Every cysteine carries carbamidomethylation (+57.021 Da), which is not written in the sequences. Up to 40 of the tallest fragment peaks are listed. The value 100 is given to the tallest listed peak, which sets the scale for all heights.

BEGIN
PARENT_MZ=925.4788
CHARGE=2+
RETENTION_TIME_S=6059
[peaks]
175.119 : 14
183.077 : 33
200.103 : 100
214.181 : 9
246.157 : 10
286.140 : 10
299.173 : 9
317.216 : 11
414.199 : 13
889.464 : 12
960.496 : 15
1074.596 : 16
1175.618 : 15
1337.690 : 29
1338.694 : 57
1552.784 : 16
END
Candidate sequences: {"AQVDVYTLAENVTEGLK": "strong, 90%"}
Modified residues: none; Chemical formula: C81H132N20O29; Calculated monoisotopic mass: 1848.9469 Da; Precursor mass error: -2.1 ppm; Protein match: Flavodoxin-dependent (E)-4-hydroxy-3-methylbut-2-enyl-diphosphate synthase (ispG, A0ACD4B218); Position in protein: 286-302; Precursor neutral mass: 1848.943 Da
Labelled peaks: 183.08 -> b2-NH3 | 200.10 -> b2 | 299.17 -> b3 | 317.22 -> y3 | 414.20 -> b4 | 889.46 -> y8 | 960.50 -> y9 | 1337.69 -> y12

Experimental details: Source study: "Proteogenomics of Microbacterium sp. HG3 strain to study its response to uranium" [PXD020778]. Derived from Microbacterium sp. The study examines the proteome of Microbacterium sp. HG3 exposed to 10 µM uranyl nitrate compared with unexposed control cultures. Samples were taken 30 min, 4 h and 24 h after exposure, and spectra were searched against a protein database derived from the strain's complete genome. The digesting enzyme was trypsin. Mass spectrometer used: Q Exactive HF.